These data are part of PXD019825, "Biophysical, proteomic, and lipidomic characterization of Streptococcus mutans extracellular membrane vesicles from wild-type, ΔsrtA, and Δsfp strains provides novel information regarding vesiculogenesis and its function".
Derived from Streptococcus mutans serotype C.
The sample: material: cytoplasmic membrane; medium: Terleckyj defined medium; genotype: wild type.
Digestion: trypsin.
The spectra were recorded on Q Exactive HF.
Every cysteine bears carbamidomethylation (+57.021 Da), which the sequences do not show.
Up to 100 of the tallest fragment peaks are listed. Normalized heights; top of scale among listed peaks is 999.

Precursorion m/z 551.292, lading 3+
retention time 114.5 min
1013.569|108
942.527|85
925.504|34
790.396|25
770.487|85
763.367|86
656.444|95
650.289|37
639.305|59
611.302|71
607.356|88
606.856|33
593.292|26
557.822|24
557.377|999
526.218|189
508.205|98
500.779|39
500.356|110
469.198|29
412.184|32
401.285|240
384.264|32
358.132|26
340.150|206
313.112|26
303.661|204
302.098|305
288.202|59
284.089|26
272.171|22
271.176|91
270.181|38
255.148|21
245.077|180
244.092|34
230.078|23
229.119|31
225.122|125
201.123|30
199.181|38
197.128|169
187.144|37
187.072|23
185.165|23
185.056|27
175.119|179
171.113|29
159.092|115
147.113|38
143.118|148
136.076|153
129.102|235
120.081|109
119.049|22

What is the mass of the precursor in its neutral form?
1650.854 Da = 3 × (m/z − 1.00728).

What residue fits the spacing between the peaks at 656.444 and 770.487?
Gap of 114.043 observed, consistent with residue mass 114.043 for asparagine (N).

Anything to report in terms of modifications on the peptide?
Yes, cyclisation to pyroglutamate on the N-terminus.

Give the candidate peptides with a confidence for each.
[Gln->pyro-Glu]-QLDEGIAGDNVGVLLR (confidence 99%)

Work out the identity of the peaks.
557.377 -> y5, 302.098 -> internal-DEG, 401.285 -> y3, 340.150 -> b3, 526.218 -> b5, 245.077 -> internal-DE, 175.119 -> y1, 197.128 -> a2, 143.118 -> internal-GI-CO, 225.122 -> b2, 500.356 -> y4, 1013.569 -> y10, 508.205 -> b5-H2O, 656.444 -> y6, 271.176 -> y2-NH3, 942.527 -> y9, 770.487 -> y7, 611.302 -> a6, 288.202 -> y2, 639.305 -> b6, 270.181 -> internal-GVL, 925.504 -> y9-NH3, 244.092 -> internal-AGD, 384.264 -> y3-NH3, 229.119 -> internal-LD, 201.123 -> internal-LD-CO, 469.198 -> b4, 171.113 -> internal-GI, 284.089 -> internal-DEG-H2O, 187.072 -> internal-EG, 230.078 -> internal-DN

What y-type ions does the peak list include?
y1, y2, y3, y4, y5, y6, y7, y9 and y10.

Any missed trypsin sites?
No.

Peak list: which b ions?
b2, b3, b4, b5 and b6.